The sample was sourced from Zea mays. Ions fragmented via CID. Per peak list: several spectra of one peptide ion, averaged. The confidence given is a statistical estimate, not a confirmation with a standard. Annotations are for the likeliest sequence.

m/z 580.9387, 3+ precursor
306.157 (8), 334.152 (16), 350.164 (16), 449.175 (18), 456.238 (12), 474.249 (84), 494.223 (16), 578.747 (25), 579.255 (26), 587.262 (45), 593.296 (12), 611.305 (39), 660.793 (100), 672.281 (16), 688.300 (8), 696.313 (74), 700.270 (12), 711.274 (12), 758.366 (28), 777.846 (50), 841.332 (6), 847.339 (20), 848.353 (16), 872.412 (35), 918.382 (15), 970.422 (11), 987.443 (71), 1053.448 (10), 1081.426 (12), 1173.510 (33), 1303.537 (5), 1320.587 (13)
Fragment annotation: 474.249 is y4, 611.305 is y5 +H, 306.157 is y5++, 758.366 is y6 +F, 872.412 is y7 +N, 987.443 is y8 +D, 494.223 is y8++, 1173.510 is y9 +W, 587.262 is y9++, 1320.587 is y10 +F, 660.793 is y10++, 696.313 is y11++ +A, 777.846 is y12++ +Y, 350.164 is b3 +SVY, 456.238 is y4-H2O, 593.296 is y5-H2O, 970.422 is y8-NH3, 578.747 is y9-NH3++, 1303.537 is y10-NH3, 334.152 is FW internal, 449.175 is FWD internal, 579.255 is y9-NH3++ iso1
Proposed peptide: SVYAFWDNFHPTEK (0.99)
PTMs: none; Monoisotopic mass: 1739.7944 Da; Intensity explained: 85%; Bonds covered: 9 of 13; Stretches of unproven order: S1-V2, P11-K14